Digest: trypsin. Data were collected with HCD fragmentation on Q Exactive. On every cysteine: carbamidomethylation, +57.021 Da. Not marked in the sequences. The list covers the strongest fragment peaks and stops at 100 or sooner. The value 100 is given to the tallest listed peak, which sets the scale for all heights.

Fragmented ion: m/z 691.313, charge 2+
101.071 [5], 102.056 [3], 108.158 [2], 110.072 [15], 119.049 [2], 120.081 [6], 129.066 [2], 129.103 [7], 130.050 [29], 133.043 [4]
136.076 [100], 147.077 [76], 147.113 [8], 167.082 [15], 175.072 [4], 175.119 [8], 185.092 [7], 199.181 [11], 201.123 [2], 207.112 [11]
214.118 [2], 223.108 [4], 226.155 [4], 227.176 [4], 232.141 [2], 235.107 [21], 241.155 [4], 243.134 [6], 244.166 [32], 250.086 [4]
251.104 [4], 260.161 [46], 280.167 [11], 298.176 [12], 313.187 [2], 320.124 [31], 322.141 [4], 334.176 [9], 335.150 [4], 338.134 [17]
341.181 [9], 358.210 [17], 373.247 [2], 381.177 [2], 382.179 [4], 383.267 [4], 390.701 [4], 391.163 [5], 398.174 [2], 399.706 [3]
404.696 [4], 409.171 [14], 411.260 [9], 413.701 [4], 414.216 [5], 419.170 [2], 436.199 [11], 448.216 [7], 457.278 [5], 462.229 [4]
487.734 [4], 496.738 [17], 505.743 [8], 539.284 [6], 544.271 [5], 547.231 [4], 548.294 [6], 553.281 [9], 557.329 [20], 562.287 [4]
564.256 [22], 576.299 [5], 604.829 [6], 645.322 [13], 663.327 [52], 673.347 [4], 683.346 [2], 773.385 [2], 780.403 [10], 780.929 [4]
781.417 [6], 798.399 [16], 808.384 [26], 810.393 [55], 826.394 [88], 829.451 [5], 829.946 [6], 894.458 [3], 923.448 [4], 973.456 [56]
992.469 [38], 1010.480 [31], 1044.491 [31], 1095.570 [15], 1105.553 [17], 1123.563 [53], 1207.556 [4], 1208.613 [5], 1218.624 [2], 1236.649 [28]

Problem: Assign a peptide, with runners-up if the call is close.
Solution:
#1 SSYAYFVQTCR (confidence 0.99)

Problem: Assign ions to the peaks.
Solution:
101.071 → imm. Q
120.081 → imm. F
133.043 → imm. C(cam)
136.076 → imm. Y
147.077 → a(2)
175.072 → b(2)
175.119 → y(1)
320.124 → b(3)-H2O
322.141 → internal SYA
335.150 → y(2)
338.134 → b(3)
381.177 → a(4)
382.179 → internal AYF
391.163 → b(4)-H2O
398.174 → internal YAY
409.171 → b(4)
419.170 → y(3)-NH3
436.199 → y(3)
547.231 → y(4)-NH3
564.256 → y(4)
663.327 → y(5)
810.393 → y(6)
973.456 → y(7)
1044.491 → y(8)
1207.556 → y(9)

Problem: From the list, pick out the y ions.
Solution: y1, y2, y3, y4, y5, y6, y7, y8 and y9.